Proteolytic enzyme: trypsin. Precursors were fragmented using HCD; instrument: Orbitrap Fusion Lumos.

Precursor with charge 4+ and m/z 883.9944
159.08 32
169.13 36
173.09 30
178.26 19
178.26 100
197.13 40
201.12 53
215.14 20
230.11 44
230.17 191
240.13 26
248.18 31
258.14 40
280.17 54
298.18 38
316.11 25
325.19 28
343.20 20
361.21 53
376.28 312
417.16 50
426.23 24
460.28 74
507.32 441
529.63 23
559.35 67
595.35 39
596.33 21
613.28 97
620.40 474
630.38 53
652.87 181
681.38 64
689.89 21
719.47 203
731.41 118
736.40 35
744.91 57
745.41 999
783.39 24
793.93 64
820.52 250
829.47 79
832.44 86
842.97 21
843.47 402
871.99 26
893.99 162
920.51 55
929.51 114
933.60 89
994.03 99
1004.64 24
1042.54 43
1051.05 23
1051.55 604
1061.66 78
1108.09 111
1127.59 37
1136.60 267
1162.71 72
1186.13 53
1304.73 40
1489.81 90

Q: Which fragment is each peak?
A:
y1 +K(tmt)	376.28
y2 +M	507.32
y3 +L	620.40
y4 +V	719.47
y5 +T	820.52
y6 +L	933.60
y7 +A	1004.64
y8 +G	1061.66
y9 +T	1162.71
b1 +(tmt)-M	361.21
b2 +V	460.28
b3 +V	559.35
b4 +A	630.38
b6 +SD	832.44
b7^2 +K(tmt)	595.35
b8 +D	1304.73
b8^2	652.87
b9^2 +G	681.38
b10 +Q	1489.81
b10^2	745.41
b11^2 +P	793.93
b12^2 +V	843.47
b13^2 +T	893.99
b14^2 +A	929.51
b15^2 +E	994.03
b16^2 +D	1051.55
b17^2 +L	1108.09
b18^2 +G	1136.60
b19^2 +V	1186.13
y14-18^2	829.47
b10-18^2	736.40
b14-18^2	920.51
b16-18^2	1042.54
b18-18^2	1127.59
int AS	159.08
int PV-28	169.13
int TA	173.09
int PV	197.13
int VT	201.12
int LT	215.14
int TGA	230.11
int VAS-18	240.13
int VAS	258.14
int PVT-18	280.17
int PVT	298.18
int AED	316.11
int QPV	325.19
int TGAL	343.20
int TAED	417.16
int QPVT	426.23
int PVTAED	613.28
cleaved tag	230.17

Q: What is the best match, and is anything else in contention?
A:
* (tmt)-MVVASDK(tmt)DGQPVTAEDLGVTGALTVLMK(tmt)	near certain

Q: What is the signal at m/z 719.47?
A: Assignment for m/z 719.47: y4, i.e. the last 4 residues (VLMK), charge 1+.

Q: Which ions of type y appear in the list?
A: y1, y2, y3, y4, y5, y6, y7, y8 and y9.

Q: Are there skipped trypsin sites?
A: The chain stayed uncut after K7, which makes 1.

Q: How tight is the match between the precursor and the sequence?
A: The theoretical value, m/z 883.9948, yields a relative error of -0.4 ppm.